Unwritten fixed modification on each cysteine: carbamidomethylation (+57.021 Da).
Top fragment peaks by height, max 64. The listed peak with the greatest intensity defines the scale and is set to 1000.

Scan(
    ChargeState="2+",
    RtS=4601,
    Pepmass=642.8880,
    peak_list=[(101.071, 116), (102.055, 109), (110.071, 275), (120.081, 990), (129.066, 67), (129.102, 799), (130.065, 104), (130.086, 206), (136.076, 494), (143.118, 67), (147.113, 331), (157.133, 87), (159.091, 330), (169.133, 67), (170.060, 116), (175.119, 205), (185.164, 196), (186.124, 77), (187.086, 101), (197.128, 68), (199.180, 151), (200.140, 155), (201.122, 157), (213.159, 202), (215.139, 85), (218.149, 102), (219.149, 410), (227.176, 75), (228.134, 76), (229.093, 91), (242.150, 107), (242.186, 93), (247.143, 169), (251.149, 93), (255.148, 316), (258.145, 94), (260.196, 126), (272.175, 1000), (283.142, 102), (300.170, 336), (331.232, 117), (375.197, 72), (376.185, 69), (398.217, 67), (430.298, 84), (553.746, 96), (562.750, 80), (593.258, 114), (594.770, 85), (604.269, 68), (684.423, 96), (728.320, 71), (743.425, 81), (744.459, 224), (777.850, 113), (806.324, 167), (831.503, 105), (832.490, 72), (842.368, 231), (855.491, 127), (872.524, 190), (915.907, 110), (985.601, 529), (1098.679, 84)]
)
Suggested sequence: WIIQSNLVLAK [confident]
Modifications: none
Molecular formula: C61H101N15O15
Calculated mass: 1283.7602 Da
Precursor error: +1.0 ppm
Share of listed intensity explained: 41%
Bond coverage: 8 of 10
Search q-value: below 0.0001
Organism: Nasonia vitripennis
Observed mass: 1283.761 Da
Order taken from the database: S5-L7
Assigned peaks: a2 (272.175) | y1-H2O (129.102) | y9 (985.601) | b2 (300.170) | y1 (147.113) | immonium W (159.091) | y7 (744.459) | y1-NH3 (130.086) | y8 (872.524) | y2-NH3 (201.122) | y2-H2O (200.140) | y8-NH3 (855.491) | y3 (331.232) | immonium Q (101.071) | y2 (218.149) | y10 (1098.679) | y4 (430.298)

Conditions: Derived from Nasonia vitripennis. The peptides come from proteins digested with trypsin. Mass spectrometer used: Q Exactive HF.